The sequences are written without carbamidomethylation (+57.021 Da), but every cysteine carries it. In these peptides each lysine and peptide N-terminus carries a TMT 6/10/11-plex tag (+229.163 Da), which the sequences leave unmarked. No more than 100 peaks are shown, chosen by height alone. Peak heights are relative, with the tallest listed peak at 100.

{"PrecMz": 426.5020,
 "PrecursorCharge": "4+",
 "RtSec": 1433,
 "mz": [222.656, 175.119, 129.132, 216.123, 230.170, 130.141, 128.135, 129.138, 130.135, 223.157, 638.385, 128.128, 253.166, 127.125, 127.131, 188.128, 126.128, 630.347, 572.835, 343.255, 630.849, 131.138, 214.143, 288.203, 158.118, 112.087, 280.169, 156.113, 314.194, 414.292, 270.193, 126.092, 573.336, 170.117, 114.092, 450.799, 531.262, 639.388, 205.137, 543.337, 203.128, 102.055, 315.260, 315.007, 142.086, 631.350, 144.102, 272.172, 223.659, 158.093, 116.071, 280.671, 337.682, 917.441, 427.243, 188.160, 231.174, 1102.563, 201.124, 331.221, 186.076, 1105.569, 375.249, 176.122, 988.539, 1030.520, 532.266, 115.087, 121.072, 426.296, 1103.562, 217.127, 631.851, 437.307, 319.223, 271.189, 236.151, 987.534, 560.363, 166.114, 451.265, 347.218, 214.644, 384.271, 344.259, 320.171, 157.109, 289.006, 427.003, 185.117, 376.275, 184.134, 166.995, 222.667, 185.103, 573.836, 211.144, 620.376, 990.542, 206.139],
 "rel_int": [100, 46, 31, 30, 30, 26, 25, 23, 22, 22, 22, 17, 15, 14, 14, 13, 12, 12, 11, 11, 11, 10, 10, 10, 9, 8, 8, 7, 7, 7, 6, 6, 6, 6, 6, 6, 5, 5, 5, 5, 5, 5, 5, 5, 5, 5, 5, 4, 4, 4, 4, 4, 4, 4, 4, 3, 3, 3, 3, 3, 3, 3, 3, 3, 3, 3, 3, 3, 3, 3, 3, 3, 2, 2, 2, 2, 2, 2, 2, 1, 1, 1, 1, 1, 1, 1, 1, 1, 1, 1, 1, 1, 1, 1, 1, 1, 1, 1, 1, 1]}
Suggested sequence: IAEKEDDLRR (near certain, 99%)
Chemical formula: C67[13C]8H129N19[15N]2O23 | Share of listed intensity explained: 69% | Cleavages seen: 9 of 9 | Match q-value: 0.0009 | Source protein: Golgin subfamily A member 4 (Golga4, Q91VW5) | Measured neutral mass: 1701.979 Da
Labelled peaks: imm(E) at 102.055; imm(R-NH3) at 112.087; tag reporter at 126.128; tag reporter at 127.125; tag reporter at 127.131; tag reporter at 128.128; tag reporter at 128.135; tag reporter at 129.132; tag reporter at 129.138; tag reporter at 130.135; tag reporter at 130.141; tag reporter at 131.138; y1-H2O at 157.109; y1-NH3 at 158.093; y2 2+ at 166.114; y1 at 175.119; y1 iso1 at 176.122; y3-NH3 2+ at 214.143; y3-NH3 2+ iso1 at 214.644; y3 2+ at 222.656; y3 2+ iso1 at 223.157; y3 2+ iso2 at 223.659; cleaved tag at 230.170; cleaved tag iso1 at 231.174; internal LR at 270.193; y4 2+ at 280.169; y4 2+ iso1 at 280.671; y2-NH3 at 314.194; a1 at 315.260; y2 at 331.221; y5 2+ at 337.682; b1 at 343.255; b1 iso1 at 344.259; b2 at 414.292; y3-H2O at 426.296; b4 2+ at 450.799; b3 at 543.337; b6 2+ at 572.835; b6 2+ iso1 at 573.336; b6 2+ iso2 at 573.836; b7 2+ at 630.347; b7 2+ iso1 at 630.849; b7 2+ iso2 at 631.350; b7 2+ iso3 at 631.851

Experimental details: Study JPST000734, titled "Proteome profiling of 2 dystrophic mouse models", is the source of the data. The sample was prepared from Mus musculus. The sample: strain: C57BL/6 background; material: tibialis anterior muscle; health: mixed: healthy and Duchenne muscular dystrophy models; multiplexed genotypes: wild type, mdx, mdx52 (3 mice each); fraction: IEF fraction 72. Protein digestion was performed with trypsin. Instrument used: Q Exactive. Fragmentation used: HCD.